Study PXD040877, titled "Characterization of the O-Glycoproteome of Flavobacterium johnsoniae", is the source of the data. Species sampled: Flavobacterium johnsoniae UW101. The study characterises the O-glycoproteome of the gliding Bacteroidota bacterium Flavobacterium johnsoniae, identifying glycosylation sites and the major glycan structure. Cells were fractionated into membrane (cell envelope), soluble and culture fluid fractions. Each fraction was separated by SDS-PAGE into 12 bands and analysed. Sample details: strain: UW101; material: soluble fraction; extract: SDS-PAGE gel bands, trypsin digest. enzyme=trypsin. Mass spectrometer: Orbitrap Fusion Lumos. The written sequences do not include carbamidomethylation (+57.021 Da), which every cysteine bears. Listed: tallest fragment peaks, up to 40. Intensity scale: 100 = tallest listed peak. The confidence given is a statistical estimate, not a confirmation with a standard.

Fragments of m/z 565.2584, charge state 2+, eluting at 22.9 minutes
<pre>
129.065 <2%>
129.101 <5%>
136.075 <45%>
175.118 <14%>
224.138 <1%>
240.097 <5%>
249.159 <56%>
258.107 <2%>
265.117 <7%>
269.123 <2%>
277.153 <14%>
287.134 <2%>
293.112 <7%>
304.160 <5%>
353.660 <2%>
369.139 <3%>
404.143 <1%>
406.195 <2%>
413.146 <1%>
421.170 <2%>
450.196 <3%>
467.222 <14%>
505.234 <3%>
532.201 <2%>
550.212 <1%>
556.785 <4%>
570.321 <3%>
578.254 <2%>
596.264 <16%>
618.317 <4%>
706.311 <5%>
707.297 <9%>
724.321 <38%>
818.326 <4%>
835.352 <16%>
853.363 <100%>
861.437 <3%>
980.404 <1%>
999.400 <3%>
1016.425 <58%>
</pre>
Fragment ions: 175.118 = y1 +R | 304.160 = y2 +E | 467.222 = y3 +Y | 596.264 = y4 +E | 724.321 = y5 +Q | 853.363 = y6 +E | 1016.425 = y7 +Y | 277.153 = b2 +IY | 406.195 = b3 +E | 287.134 = y2-17 | 450.196 = y3-17 | 578.254 = y4-18 | 706.311 = y5-18 | 707.297 = y5-17 | 353.660 = y5-18^2+ | 835.352 = y6-18 | 999.400 = y7-17 | 249.159 = a2 | 240.097 = EQ-18 internal | 258.107 = EQ internal | 265.117 = YE-28 internal | 293.112 = YE internal | 421.170 = YEQ internal | 550.212 = YEQE internal | 136.075 = Imm-Y
Peptide call: IYEQEYER
How sure: 99%
Mods: none | Precursor mass error: -5.8 ppm | Bonds covered: 7 of 7 | Residues whose order the peaks leave open: none